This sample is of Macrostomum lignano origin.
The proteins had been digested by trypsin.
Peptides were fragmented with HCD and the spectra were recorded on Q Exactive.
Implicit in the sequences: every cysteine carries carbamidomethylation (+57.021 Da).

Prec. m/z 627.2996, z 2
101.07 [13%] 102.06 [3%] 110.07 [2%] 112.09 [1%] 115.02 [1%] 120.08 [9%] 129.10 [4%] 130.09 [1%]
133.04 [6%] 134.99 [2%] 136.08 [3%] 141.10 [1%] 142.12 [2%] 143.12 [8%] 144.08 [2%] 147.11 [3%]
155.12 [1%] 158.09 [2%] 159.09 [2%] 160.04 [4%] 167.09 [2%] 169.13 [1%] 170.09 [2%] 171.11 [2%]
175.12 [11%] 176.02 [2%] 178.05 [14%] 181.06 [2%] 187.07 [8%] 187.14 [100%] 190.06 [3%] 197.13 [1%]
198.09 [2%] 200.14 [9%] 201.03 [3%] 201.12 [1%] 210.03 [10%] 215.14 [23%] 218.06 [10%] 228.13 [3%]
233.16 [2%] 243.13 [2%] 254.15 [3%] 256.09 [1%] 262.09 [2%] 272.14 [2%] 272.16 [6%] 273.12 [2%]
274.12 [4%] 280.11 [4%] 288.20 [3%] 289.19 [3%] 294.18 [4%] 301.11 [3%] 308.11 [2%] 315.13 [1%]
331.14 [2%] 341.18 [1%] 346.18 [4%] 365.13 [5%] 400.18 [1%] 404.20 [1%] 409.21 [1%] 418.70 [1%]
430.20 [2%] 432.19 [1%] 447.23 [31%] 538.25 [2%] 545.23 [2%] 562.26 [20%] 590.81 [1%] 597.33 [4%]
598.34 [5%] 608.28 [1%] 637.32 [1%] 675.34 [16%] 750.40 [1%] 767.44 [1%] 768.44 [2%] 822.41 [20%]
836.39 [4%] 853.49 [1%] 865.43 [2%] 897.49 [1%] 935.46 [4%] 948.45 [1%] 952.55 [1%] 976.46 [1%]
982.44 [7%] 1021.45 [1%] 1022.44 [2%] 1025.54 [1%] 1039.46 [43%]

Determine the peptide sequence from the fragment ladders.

Precursor neutral mass is 1252.585 Da (m/z 627.2996, charge state 2+).

y series, read from the C-terminus, beginning at water plus a proton (19.018):
y1 175.12: +156.10 = R
y3 346.18: +171.06 = a mass that would fit G + N
y4 447.23: +101.05 = T
y5 562.26: +115.03 = D
y6 675.34: +113.08 = L/I
y7 822.41: +147.07 = F
y8 982.44: +160.03 = C(+57.02)
y9 1039.46: +57.02 = G
Whole peptide (MH+) minus the last y ion: 214.13 = a mass that would fit L/I + T

Start at 1.007 (a proton) and follow the b series from the N-terminus:
b2 215.14: +214.13 = a mass that would fit L/I + T
b3 272.16: +57.02 = G
b4 432.19: +160.03 = C(+57.02)

These singly charged ions give only part of the sequence: <gap 214.13>GCFLDT<gap 171.06>R. Leu and Ile weigh the same, so both are written L.

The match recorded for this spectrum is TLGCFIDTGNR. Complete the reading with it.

Gap 214.13 -> TL (214.132)
Gap 171.06 -> GN (171.064)
Whole peptide: calculated 1252.587 Da, measured 1252.585.

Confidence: very high, 99%
Labelled peaks: a2 187.14 | y9 1039.46 | y4 447.23 | b2 215.14 | y7 822.41 | y5 562.26 | y6 675.34 | y1 175.12 | internal GC 218.06 | Imm-F 120.08 | internal LG-CO 143.12 | y8 982.44 | Imm-C(cam) 133.04 | b3 272.16 | internal GCF 365.13 | y3 346.18 | internal CF-CO 280.11 | internal GC-CO 190.06 | b3-H2O 254.15 | internal LGC 331.14 | internal CF 308.11 | y5-NH3++ 273.12 | y1-NH3 158.09 | y9-NH3 1022.44 | y4-NH3 430.20 | y5-NH3 545.23 | internal LG 171.11 | y2-NH3 272.14 | a4 404.20 | Imm-R-NH3 112.09 | b2-H2O 197.13 | y9-H2O 1021.45 | b4 432.19